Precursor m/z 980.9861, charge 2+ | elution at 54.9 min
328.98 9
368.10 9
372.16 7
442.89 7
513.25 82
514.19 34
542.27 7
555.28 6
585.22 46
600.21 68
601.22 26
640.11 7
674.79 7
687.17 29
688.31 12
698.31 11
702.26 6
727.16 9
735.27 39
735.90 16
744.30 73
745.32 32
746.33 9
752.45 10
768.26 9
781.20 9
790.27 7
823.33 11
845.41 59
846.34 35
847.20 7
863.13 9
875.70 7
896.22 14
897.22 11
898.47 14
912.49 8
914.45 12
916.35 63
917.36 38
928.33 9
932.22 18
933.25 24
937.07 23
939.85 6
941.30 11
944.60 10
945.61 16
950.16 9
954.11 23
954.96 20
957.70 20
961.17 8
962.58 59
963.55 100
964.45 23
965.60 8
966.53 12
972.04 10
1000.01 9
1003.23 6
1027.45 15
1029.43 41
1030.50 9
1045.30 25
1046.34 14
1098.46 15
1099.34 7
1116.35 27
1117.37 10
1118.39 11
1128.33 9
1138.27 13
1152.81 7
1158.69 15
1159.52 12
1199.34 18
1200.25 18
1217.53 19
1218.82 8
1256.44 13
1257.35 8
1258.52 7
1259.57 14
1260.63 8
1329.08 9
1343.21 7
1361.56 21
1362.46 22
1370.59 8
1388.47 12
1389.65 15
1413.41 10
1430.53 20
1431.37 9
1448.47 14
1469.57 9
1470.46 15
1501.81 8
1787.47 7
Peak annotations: {"y_4": 513.25, "y_5 +S": 600.21, "y_6 +S": 687.17, "y_7 +G": 744.30, "y_8 +T": 845.41, "y_9 +A": 916.35, "y_10 +I": 1029.43, "y_11 +E": 1158.69, "y_12 +T": 1259.57, "y_13 +E": 1388.47, "y_14 +I": 1501.81, "b_6": 702.26, "b_8 +TE": 932.22, "b_9 +I": 1045.30, "b_10 +A": 1116.35, "b_11 +T": 1217.53, "b_13 +GS": 1361.56, "b_14 +S": 1448.47, "y_7-NH3": 727.16, "y_13-H2O": 1370.59, "b_3-H2O": 328.98, "b_5-H2O": 555.28, "b_9-H2O": 1027.45, "b_10-H2O": 1098.46, "b_11-H2O": 1199.34, "b_12-H2O": 1256.44, "b_14-H2O": 1430.53, "p-H2O^2": 972.04, "y_4+i": 514.19, "y_5+i": 601.22, "y_6+i": 688.31, "y_7+i": 745.32, "y_8+i": 846.34, "y_9+i": 917.36, "y_10+i": 1030.50, "b_9+i": 1046.34, "b_10-H2O+i": 1099.34, "b_10+i": 1117.37, "y_11+i": 1159.52, "b_12-H2O+i": 1257.35, "y_12+i": 1260.63, "b_13+i": 1362.46, "b_14-H2O+i": 1431.37}
First choice: EGC[+57.0215]IIETEIATGSSPQLR - confident
PTMs: carbamidomethylation on C3
Molecular formula: C81H137N23O31S
Theoretical neutral mass: 1959.9572 Da
Bonds covered: 11 of 17
Observed mass: 1959.958 Da
Residues the ladder does not order: E1-I4, P15-R18

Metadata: The peptides result from digestion with trypsin. Precursors were fragmented using CID. Fragment masses are of low resolution, good to about 0.5 m/z.